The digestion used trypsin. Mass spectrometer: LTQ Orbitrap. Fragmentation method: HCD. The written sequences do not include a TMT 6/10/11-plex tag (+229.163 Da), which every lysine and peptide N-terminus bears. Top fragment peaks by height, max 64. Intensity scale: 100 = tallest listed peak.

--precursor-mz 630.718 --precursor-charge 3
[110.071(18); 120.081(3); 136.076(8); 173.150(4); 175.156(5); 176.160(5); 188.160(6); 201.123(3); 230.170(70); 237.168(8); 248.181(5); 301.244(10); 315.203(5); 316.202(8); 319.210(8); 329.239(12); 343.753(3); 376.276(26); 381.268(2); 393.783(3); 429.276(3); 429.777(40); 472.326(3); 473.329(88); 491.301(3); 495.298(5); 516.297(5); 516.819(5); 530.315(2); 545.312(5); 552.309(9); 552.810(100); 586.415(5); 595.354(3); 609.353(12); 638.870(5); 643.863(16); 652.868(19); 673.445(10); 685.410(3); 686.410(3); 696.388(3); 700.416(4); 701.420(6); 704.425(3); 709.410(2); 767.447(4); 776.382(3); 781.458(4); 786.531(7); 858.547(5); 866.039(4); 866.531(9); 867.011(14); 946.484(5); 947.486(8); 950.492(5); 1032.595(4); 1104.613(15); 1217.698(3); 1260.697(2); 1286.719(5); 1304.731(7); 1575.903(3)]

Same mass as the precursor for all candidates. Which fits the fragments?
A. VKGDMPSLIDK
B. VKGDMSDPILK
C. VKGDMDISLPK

VKGDMDISLPK, choice C. Series b and y, matched ions: 10 for A, 8 for B and 20 for C.

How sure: 99%
Assigned peaks:
552.810	b6 2+
473.329	y2
230.170	intact tag
429.777	b4 2+
376.276	y1
652.868	b8 2+
643.863	b8-H2O 2+
1104.613	b6
609.353	b7 2+
329.239	b1
673.445	y4
301.244	a1
237.168	y2 2+
786.531	y5
1304.731	b8
586.415	y3
858.547	b4
1286.719	b8-H2O
495.298	b5 2+
781.458	y10 2+
1032.595	y7
1217.698	b7
201.123	int IS
343.753	b2 2+
530.315	int KGD
709.410	b9 2+